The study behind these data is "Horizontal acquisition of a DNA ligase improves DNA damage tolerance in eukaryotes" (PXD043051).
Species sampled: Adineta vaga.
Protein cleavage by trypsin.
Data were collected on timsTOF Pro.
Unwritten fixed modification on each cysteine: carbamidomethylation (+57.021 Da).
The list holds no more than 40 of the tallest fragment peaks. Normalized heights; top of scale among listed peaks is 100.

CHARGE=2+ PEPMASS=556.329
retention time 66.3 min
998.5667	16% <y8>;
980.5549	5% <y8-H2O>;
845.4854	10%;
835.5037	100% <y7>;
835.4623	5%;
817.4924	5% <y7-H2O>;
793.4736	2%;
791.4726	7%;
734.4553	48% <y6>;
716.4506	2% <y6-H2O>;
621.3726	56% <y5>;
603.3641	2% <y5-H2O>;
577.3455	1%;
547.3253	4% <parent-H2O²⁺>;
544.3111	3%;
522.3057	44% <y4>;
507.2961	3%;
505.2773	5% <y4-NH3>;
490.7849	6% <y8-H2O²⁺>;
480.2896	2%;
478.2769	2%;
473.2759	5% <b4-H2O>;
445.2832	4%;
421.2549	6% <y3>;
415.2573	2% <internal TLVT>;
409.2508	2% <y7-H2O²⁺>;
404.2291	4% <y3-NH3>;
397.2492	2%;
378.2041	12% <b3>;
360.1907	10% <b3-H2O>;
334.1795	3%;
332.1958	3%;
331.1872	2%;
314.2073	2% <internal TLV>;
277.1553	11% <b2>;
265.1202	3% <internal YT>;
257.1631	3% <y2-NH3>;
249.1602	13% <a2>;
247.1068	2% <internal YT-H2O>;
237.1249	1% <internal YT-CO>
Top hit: LYTLVTFVR, almost certain
Chemical formula: C54H86N12O13 | Calculated mass: 1110.6437 Da | Share of listed intensity explained: 88% | Cleavages seen: 6 of 8 | Residues the ladder does not order: F7-R9